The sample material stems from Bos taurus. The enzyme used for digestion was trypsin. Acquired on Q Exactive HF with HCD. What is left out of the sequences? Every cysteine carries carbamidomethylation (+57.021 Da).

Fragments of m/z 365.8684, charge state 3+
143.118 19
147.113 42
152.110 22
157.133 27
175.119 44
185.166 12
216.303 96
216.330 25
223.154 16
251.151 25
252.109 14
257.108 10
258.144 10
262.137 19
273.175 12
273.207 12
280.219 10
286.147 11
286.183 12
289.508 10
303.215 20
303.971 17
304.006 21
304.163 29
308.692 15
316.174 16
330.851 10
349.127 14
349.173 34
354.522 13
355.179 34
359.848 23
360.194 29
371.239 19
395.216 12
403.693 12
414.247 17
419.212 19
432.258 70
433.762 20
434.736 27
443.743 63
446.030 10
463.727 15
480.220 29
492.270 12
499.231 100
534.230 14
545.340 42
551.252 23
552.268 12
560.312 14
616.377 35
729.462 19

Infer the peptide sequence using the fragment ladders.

Taking the precursor at m/z 365.8684 with its charge of 3+, we get a neutral mass of 1094.583 Da.

Beginning at water plus a proton (19.018), read the y ions from the C-terminus:
y1 147.113: +128.095 = K
y2 303.215: +156.102 = R
y3 432.258: +129.043 = E
y4 545.340: +113.082 = L/I
y5 616.377: +71.037 = A
y6 729.462: +113.085 = L/I
How far from the last y ion to MH+? 366.13 = a gap, not read here

b ladder, starting at 1.007 for a proton, read from the N-terminus:
b 480.220: +479.213 = a gap, not read here
b 551.252: +71.032 = A

The steps fix (366.13 Da)LALERK, where a mass stands for residues that they leave open. Leu and Ile weigh the same, so both are written L.

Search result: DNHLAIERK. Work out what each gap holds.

DNH accounts for the 366.13 gap (calc. 366.129).
Whole peptide: calculated 1094.583 Da, measured 1094.583.

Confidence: 99%
Peak annotations:
y1	147.11
y2	303.22
y2^2	152.11
y3	432.26
y4	545.34
y4^2	273.18
y5	616.38
y5^2	308.69
y6	729.46
y7^2	433.76
b4	480.22
b5	551.25
y2-NH3	286.18
y3-H2O	414.25
b3-H2O	349.13
b5-NH3	534.23
precursor-NH3^3	360.19